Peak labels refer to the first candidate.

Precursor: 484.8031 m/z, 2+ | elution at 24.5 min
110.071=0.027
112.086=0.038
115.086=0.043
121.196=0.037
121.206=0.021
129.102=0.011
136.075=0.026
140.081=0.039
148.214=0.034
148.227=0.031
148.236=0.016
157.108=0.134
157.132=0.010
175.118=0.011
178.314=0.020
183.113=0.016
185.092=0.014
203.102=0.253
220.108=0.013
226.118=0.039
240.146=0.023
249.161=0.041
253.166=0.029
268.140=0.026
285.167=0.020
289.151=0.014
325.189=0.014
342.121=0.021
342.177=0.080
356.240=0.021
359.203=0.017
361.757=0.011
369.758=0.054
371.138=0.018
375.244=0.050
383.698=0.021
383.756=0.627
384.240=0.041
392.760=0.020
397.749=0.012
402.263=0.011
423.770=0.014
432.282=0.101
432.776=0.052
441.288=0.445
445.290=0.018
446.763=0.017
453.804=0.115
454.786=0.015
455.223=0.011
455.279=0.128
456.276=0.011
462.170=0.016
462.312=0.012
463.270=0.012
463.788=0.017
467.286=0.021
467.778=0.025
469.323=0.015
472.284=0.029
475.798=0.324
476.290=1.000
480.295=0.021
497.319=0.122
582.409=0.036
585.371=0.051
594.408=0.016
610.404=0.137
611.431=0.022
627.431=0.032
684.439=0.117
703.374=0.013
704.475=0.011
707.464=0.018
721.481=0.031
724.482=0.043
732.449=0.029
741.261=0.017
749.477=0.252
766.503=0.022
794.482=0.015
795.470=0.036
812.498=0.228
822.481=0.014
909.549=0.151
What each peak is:
  112.086 imm. R-NH3
  185.092 y2-H2O
  203.102 y2
  249.161 b4^2
  268.140 b2-NH3
  285.167 b2
  342.177 y3-NH3
  356.240 a3
  359.203 y3
  375.244 b6-NH3^2
  383.756 b6^2
  397.749 y7-H2O^2
  423.770 b7-NH3^2
  432.282 b7^2
  469.323 a4
  472.284 y4
  475.798 precursor-H2O^2
  476.290 precursor-NH3^2
  480.295 b4-NH3
  497.319 b4
  582.409 a5
  585.371 y5
  610.404 b5
  684.439 y6
  749.477 b6-NH3
  766.503 b6
  794.482 y7-H2O
  795.470 y7-NH3
  812.498 y7
Candidates:
1. RQVLIRPS, probability 0.99
Monoisotopic mass: 967.5927 Da; Matched intensity: 64%; Bonds covered: 7 of 7; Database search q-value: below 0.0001; Neutral mass: 967.592 Da

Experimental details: Organisms in this study: Yarrowia lipolytica and Rhodotorula toruloides. The sample: strain: IFO0880; material: cells; method: label-free data-dependent acquisition, Orbitrap Fusion Lumos. enzyme=trypsin. Tandem mass spectra were obtained by HCD.